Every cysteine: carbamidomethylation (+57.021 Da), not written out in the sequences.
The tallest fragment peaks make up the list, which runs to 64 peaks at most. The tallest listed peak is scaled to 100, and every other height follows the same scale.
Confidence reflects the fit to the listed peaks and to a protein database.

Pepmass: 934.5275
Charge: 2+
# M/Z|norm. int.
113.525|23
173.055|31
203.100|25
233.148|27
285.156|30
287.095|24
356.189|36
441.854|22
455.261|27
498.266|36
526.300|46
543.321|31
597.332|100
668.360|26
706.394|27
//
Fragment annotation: 233.15 y2; 455.26 b6; 526.30 b7; 597.33 b8; 668.36 b9; 203.10 TT internal; 285.16 AAAA internal
Assignment: AVAAAAAAAVTPAAIAAATTTL, probability 0.60
Precursor neutral mass: 1867.040 Da

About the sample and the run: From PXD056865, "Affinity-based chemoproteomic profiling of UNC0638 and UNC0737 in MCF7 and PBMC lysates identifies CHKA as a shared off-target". Source organism: Homo sapiens. The digest was prepared with trypsin. Instrument = Q Exactive. Fragment m/z values are singly charged equivalents where a charge could be assigned, and as recorded otherwise.